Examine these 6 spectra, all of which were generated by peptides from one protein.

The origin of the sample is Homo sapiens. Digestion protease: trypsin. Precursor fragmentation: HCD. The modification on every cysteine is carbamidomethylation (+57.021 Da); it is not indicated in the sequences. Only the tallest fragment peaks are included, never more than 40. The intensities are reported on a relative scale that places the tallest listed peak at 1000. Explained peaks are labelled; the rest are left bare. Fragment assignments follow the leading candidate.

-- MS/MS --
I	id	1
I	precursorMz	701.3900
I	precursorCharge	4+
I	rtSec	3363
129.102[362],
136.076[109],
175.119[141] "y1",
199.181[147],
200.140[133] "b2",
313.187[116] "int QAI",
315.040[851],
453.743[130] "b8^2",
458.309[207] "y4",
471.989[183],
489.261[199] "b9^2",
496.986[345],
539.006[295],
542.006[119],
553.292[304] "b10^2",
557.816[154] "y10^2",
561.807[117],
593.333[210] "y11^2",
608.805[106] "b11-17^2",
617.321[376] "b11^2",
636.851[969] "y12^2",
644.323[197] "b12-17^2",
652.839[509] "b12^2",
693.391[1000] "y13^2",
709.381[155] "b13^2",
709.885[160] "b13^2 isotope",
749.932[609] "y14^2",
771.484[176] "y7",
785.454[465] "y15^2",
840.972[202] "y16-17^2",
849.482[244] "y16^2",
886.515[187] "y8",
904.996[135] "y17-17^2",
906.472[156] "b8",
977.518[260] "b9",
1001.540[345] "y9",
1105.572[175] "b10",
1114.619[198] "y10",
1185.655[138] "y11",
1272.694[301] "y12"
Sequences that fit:
1) AKLVHNNEAQQAIISALDDANKGIIR, probability 0.99

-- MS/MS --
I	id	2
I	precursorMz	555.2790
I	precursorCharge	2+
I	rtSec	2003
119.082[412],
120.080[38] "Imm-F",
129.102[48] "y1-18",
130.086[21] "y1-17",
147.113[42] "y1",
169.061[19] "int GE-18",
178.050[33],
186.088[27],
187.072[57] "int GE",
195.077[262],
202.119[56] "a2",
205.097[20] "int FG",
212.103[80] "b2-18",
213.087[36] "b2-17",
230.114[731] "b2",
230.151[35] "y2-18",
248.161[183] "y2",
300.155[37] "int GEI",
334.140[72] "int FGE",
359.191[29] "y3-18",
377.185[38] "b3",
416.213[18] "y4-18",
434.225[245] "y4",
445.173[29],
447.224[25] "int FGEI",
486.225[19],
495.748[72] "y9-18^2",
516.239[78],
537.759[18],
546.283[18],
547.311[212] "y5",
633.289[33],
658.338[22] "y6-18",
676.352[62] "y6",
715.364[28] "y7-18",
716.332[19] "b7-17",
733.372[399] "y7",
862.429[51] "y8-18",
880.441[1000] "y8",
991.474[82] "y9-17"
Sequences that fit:
1) TQFGEIGETK, probability 0.99

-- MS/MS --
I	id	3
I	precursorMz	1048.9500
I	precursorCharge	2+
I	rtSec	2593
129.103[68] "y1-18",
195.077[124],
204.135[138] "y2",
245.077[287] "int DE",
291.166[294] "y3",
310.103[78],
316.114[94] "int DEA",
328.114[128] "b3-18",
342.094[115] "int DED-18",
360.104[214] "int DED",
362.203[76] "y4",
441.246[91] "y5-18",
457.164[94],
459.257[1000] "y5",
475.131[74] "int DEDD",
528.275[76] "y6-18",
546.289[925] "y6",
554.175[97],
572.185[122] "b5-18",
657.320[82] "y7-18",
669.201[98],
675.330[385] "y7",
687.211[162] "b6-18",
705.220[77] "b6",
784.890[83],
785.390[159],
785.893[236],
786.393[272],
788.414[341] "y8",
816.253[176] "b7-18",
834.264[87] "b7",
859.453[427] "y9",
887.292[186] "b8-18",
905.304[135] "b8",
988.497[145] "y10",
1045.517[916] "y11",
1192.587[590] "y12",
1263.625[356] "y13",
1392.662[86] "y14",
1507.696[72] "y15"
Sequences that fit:
1) ETDEDDEAFGEALQ(+0.98)SPASGK, probability 0.99

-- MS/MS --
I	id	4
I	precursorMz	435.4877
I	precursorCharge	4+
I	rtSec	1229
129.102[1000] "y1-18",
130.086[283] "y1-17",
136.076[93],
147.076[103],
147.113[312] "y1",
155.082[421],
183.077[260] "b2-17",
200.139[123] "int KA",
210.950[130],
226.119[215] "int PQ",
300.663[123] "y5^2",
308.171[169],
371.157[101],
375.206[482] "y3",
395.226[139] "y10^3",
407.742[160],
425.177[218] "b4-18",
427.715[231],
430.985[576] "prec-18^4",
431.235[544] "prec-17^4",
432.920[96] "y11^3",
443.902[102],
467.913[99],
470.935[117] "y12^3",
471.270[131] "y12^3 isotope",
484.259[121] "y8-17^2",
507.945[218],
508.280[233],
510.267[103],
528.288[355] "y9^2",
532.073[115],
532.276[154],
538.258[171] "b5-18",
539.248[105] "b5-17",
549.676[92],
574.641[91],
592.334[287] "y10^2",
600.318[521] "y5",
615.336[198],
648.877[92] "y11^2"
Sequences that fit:
1) QAENIKAQQKPQPMK, probability 0.99

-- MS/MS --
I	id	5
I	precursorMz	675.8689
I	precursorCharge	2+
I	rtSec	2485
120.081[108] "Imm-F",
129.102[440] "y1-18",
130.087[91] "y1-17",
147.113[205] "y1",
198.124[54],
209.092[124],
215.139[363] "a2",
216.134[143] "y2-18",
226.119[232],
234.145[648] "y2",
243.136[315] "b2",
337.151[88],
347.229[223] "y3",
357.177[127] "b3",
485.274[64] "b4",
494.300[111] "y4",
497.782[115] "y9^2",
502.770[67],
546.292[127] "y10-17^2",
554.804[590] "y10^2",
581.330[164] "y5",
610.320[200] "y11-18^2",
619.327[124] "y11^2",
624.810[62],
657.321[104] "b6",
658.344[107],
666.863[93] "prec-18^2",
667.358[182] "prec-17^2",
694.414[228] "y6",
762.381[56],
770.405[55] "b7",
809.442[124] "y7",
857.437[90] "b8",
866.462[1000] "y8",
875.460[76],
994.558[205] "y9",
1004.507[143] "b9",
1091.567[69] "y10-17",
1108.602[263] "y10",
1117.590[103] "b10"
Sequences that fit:
1) LENKGDLSFLSK, probability 0.99

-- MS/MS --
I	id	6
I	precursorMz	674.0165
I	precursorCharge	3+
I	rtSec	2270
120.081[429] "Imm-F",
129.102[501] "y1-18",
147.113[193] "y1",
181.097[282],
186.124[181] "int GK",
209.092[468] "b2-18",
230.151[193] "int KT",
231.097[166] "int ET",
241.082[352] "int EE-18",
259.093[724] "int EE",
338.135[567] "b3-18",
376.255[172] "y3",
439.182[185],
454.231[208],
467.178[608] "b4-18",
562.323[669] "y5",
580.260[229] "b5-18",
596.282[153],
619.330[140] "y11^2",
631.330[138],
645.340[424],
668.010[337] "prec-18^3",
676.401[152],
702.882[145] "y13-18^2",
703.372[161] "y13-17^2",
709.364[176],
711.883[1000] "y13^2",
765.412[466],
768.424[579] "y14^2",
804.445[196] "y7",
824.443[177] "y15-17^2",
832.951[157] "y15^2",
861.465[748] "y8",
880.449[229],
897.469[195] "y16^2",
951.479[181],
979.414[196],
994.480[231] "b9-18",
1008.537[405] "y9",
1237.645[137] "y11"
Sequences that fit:
1) EPEELGKTQFGEIGETKK, probability 0.99

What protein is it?
Outer dynein arm-docking complex subunit 4 (ODAD4, Q96NG3).

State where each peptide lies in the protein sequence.
LENKGDLSFLSK (139-150), QAENIKAQQKPQPMK (151-165), AKLVHNNEAQQAIISALDDANKGIIR (467-492), ETDEDDEAFGEALQSPASGK (547-566), EPEELGKTQFGEIGETKK (645-662), TQFGEIGETK (652-661).

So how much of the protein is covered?
That is 91 of 672 residues, so 14%.